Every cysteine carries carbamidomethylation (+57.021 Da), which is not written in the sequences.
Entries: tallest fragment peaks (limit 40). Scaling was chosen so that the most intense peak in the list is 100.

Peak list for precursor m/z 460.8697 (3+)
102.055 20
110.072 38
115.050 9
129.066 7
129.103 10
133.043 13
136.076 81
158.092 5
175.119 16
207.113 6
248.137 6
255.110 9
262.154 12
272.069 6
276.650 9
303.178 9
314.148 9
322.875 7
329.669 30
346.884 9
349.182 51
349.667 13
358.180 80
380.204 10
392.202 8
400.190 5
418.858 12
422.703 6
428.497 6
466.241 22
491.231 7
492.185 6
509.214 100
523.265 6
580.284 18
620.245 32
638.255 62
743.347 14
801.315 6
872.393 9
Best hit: HK(gg)EAYECSSR (near certain, 99%)
Formula: C55H85N19O21S; Calculated mass: 1379.5888 Da; Matched intensity: 65%; Bonds covered: 7 of 9; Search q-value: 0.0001; Neutral mass: 1379.587 Da; Order not fixed by the main ion series: H1-K2, E3-A4
What each peak is:
102.055 20 immonium E
110.072 38 immonium H
115.050 9 ?
129.066 7 ?
129.103 10 ?
133.043 13 immonium C(cam)
136.076 81 immonium Y
158.092 5 y1-NH3
175.119 16 y1
207.113 6 ?
248.137 6 ?
255.110 9 y4++
262.154 12 y2
272.069 6 ?
276.650 9 ?
303.178 9 ?
314.148 9 ?
322.875 7 ?
329.669 30 ?
346.884 9 ?
349.182 51 y3
349.667 13 ?
358.180 80 ?
380.204 10 b2
392.202 8 ?
400.190 5 ?
418.858 12 ?
422.703 6 ?
428.497 6 ?
466.241 22 ?
491.231 7 b3-H2O
492.185 6 y4-NH3
509.214 100 y4
523.265 6 ?
580.284 18 b4
620.245 32 y5-H2O
638.255 62 y5
743.347 14 b5
801.315 6 y6
872.393 9 b6

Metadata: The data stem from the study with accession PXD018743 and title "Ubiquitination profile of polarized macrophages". The sample analysed here came from Mus musculus. Experimental condition: material: macrophages; treatment: lipopolysaccharide; extract: K-ε-GG ubiquitin remnant peptide enrichment. Proteins were subjected to digestion with trypsin. The fragmentation method was HCD, and the measurements were made on Q Exactive.